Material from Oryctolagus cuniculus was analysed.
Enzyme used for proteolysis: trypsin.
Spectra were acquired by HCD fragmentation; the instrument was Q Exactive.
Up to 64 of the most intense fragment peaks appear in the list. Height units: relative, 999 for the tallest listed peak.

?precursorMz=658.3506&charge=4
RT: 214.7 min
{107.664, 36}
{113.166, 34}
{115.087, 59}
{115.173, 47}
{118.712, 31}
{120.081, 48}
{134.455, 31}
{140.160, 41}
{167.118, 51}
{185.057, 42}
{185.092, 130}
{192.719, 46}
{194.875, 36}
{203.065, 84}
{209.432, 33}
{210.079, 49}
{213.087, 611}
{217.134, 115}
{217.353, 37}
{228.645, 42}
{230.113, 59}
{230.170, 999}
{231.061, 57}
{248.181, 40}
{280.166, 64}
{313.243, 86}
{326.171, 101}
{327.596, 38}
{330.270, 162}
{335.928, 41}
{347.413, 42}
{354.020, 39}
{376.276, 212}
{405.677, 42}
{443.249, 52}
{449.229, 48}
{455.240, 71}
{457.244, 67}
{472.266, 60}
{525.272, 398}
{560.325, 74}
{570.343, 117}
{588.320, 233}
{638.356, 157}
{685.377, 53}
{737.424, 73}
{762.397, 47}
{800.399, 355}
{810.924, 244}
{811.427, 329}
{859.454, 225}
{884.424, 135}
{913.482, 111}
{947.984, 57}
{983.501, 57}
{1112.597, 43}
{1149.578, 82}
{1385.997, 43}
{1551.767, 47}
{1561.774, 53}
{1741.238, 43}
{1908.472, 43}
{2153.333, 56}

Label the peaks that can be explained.
376.276 -> y1, 525.272 -> y2, 638.356 -> y3, 737.424 -> y4, 1149.578 -> y8, 762.397 -> y11^2, 810.924 -> y12^2, 859.454 -> y13^2, 231.061 -> b2, 588.320 -> b3, 685.377 -> b4, 800.399 -> b5, 913.482 -> b6, 457.244 -> b6^2, 203.065 -> a2, 560.325 -> a3, 326.171 -> int(PDL), 472.266 -> int(PFAR), 570.343 -> int(DK[+229.1629]P), 120.081 -> Imm-F, 230.170 -> whole tag, 811.427 -> y12^2+i

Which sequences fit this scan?
DDK[+229.1629]PDLPPFARPEADVLC[+45.9877]K[+229.1629]
ID confidence: high, 99%

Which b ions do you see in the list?
b2, b3, b4, b5 and b6.

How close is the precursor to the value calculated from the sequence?
The calculated m/z is 658.3485, so the error is +3.2 ppm.

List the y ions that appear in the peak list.
y1, y2, y3, y4, y8, y11, y12 and y13.